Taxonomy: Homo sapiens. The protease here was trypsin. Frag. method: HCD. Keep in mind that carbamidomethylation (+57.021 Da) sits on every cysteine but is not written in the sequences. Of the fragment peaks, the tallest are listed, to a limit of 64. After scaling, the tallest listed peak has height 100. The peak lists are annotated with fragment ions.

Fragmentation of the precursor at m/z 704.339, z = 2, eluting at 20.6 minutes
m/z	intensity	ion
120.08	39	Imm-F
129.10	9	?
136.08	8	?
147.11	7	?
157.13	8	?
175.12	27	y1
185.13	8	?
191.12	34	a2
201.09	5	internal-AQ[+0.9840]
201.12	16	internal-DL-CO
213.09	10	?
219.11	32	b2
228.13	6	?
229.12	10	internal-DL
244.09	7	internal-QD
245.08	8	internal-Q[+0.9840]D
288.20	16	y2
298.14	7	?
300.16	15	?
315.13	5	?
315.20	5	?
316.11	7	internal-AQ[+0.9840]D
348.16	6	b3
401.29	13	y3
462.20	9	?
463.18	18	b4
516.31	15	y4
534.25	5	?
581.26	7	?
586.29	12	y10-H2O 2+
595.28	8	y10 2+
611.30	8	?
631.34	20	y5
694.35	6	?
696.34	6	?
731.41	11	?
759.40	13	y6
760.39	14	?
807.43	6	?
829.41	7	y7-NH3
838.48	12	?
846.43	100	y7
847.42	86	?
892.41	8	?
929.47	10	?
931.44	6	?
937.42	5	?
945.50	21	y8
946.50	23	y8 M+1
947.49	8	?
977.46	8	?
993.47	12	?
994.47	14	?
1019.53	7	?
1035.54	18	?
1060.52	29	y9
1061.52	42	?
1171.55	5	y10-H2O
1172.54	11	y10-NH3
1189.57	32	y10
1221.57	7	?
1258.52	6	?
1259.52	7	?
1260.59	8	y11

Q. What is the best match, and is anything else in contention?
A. FAQ[+0.9840]DVSQDDLIR
Confidence in the match: 99%

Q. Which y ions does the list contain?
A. y1, y2, y3, y4, y5, y6, y7, y8, y9, y10 and y11.

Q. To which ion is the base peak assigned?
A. m/z 846.43 = y7; the last 7 residues (SQDDLIR), charge 1+.

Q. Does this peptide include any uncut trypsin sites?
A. None present.

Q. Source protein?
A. Vacuolar-sorting protein SNF8 (SNF8, Q96H20), residues 135 to 146.